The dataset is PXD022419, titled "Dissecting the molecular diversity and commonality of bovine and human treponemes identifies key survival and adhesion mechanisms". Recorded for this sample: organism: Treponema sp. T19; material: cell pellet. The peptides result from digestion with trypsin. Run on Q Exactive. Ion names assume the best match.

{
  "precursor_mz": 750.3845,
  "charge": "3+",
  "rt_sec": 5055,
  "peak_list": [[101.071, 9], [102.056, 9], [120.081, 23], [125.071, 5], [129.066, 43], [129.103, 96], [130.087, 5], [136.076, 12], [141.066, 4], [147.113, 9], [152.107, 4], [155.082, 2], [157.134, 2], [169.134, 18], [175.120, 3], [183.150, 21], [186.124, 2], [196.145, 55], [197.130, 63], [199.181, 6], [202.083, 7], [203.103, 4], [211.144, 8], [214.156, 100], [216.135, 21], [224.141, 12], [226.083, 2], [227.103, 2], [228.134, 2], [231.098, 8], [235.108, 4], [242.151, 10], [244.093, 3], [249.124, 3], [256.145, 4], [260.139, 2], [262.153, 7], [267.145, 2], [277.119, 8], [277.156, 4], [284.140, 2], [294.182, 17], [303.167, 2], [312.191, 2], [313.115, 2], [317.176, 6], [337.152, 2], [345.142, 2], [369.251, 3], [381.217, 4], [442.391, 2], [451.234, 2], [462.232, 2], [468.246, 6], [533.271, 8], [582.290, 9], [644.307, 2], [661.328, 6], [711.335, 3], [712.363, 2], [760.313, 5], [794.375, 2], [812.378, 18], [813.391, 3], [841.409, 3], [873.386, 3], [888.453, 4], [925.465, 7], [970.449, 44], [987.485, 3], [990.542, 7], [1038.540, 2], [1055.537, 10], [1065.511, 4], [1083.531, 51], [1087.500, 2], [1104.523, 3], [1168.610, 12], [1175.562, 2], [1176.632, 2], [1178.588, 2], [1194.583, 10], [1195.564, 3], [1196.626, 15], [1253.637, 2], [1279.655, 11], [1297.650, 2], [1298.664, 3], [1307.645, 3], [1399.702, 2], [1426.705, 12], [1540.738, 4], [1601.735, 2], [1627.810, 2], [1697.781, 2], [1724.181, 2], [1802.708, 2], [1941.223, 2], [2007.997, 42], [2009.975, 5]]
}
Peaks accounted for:
101.071	a1
102.056	E immonium
120.081	F immonium
214.156	a2
224.141	b2-H2O
242.151	b2
277.156	y2-NH3
294.182	y2
303.167	SSK internal
312.191	PLT internal
345.142	TEN internal
381.217	y3
468.246	y4
533.271	b9-NH3^2
582.290	y5
711.335	y6
712.363	PLTERD internal
794.375	y7-H2O
812.378	y7
925.465	y8
1038.540	y9
1065.511	b9-NH3
1307.645	b11-NH3
2007.997	y17
Call: QIPLTERDEELITENSSKF (0.99)
Calculated monoisotopic mass: 2248.1223 Da
Precursor mass error: +4.2 ppm
Matched intensity: 30%
Cleavages seen: 9 of 18
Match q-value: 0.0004
Order taken from the database: Q1-I2, P3-E10, K18-F19